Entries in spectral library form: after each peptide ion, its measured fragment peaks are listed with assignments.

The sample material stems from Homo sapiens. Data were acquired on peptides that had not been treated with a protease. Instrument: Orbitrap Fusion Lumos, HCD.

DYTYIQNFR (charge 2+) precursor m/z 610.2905
251.103 (1.000) a2
677.374 (0.883) y5
840.436 (0.878) y6
941.484 (0.839) y7
564.289 (0.579) y4
355.070 (0.490)
316.150 (0.397)
362.135 (0.290) b3-H2O
279.098 (0.278) b2
136.076 (0.236) imm(Y)
237.123 (0.231) int(YT-CO)
380.144 (0.192) b3
436.230 (0.156) y3
227.102 (0.142)
497.272 (0.127)
129.102 (0.107)
265.118 (0.105) int(YT)
525.197 (0.100) b4-H2O
120.081 (0.094) imm(F)
582.361 (0.093)
299.172 (0.091)
175.119 (0.088) y1
159.066 (0.085)
299.062 (0.082)
497.320 (0.080)
322.188 (0.078) y2
334.139 (0.076)
462.236 (0.072) y7-H2O++
133.086 (0.071)
497.203 (0.069)
221.084 (0.066)
479.260 (0.062)
415.037 (0.060)
582.410 (0.058)
480.246 (0.055)
239.095 (0.053)
547.265 (0.051) y4-NH3
233.092 (0.050)
924.463 (0.046) y7-NH3
285.010 (0.045)
ID confidence: 0.99

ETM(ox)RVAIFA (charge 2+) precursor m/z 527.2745
817.424 (1.000) b7
120.081 (0.796) imm(F)
237.123 (0.610) y2
704.340 (0.400) b6
799.414 (0.390) b7-H2O
686.329 (0.255) b6-H2O
753.426 (0.249) b7-CH4SO
789.430 (0.229) a7
294.152 (0.162)
352.673 (0.103) b6++
725.431 (0.096)
771.419 (0.085)
735.416 (0.084)
615.292 (0.083) b5-H2O
343.668 (0.075) b6-H2O++
308.150 (0.071) b5-H2O++
964.492 (0.067) b8
640.341 (0.064) b6-CH4SO
261.160 (0.055) int(IF)
233.165 (0.051) int(IF-CO)
136.076 (0.043)
707.421 (0.041)
516.224 (0.040) b4-H2O
395.218 (0.039)
338.676 (0.038)
946.482 (0.036) b8-H2O
823.453 (0.035) y7
633.302 (0.034) b5
676.345 (0.032) a6
900.495 (0.030) b8-CH4SO
409.216 (0.028) b7++
317.155 (0.026) b5++
534.234 (0.026) b4
688.384 (0.026)
851.409 (0.025)
759.452 (0.024) y7-CH4SO
201.124 (0.021)
622.332 (0.020)
468.752 (0.020)
157.134 (0.018)
ID confidence: 0.99